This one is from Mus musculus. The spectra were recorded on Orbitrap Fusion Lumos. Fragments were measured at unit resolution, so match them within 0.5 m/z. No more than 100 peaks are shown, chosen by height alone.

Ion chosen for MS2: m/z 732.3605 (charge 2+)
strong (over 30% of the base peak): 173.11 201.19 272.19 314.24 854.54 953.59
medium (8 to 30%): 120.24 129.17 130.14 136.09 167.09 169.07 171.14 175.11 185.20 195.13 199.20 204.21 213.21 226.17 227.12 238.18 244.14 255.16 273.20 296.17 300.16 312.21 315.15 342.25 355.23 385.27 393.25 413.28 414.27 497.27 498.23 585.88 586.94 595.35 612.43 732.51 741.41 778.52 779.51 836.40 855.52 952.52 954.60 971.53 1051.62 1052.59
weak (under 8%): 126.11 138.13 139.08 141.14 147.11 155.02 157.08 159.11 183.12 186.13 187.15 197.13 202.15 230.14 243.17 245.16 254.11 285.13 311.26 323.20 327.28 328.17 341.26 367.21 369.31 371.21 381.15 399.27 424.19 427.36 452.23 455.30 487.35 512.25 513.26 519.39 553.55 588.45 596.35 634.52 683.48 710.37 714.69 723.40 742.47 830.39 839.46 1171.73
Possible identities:
- AELVVIEDAAT(+79.97)PR (99%)
Modifications: phosphorylation on T11
Monoisotopic mass: 1462.7069 Da
Share of listed intensity explained: 53%
Annotated peaks:
* 272.19 = y2+
* 201.19 = b2+
* 314.24 = b3+
* 854.54 = y8-H3PO4+
* 953.59 = y9-H3PO4+
* 173.11 = a2+
* 413.28 = b4+
* 175.11 = y1+
* 741.41 = y7-H3PO4+
* 497.27 = y5-H3PO4+
* 954.60 = y9-H3PO4+ M+1
* 385.27 = a4+
* 612.43 = y6-H3PO4+
* 855.52 = y8-H3PO4+ M+1
* 595.35 = y5+
* 255.16 = y2-NH3+
* 355.23 = y3-H3PO4+
* 1052.59 = y10-H3PO4+
* 498.23 = y5-H3PO4+ M+1
* 952.52 = y8+
* 1051.62 = y9+
* 414.27 = b4+ M+1
* 296.17 = b3-H2O+
* 254.11 = y2-H2O+
* 839.46 = y7+
* 710.37 = y6+
* 596.35 = y5+ M+1
* 183.12 = b2-H2O+
* 742.47 = y7-H3PO4+ M+1
* 371.21 = y7-H3PO4++
* 512.25 = b5+
* 157.08 = y1-H2O+
* 723.40 = precursor-H2O++